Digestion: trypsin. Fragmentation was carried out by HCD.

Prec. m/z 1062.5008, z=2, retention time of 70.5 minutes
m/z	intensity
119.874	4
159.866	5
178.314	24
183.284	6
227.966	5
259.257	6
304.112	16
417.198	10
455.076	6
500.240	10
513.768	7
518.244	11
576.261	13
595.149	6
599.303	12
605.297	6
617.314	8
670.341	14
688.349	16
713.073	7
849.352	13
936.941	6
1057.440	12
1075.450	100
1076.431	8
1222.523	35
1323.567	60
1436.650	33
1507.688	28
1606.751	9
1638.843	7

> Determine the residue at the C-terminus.
Lysine [K].

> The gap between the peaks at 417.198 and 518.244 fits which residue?
The difference is 101.046, which corresponds to threonine (T), residue mass 101.048.

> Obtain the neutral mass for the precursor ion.
2122.987 Da, from (m/z − 1.00728) × 2.

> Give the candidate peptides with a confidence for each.
TSDITVAITFPEGTDNADEK
Assignment confidence: firm, 99%

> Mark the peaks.
y5 = 576.26, y8 = 849.35, y10 = 1075.45, y11 = 1222.52, y12 = 1323.57, y13 = 1436.65, y14 = 1507.69, y15 = 1606.75, b3 = 304.11, b4 = 417.20, b5 = 518.24, b6 = 617.31, b7 = 688.35, y10-H2O = 1057.44, b6-H2O = 599.30, b7-H2O = 670.34

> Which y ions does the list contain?
y5, y8, y10, y11, y12, y13, y14 and y15.

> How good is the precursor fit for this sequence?
The error is -1.7 ppm, given a calculated m/z of 1062.5026.

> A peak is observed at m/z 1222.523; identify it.
The peak at m/z 1222.523 belongs to y11, i.e. the last 11 residues (FPEGTDNADEK), charge 1+.

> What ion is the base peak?
What appears at m/z 1075.450 is y10, namely the last 10 residues (PEGTDNADEK), charge 1+.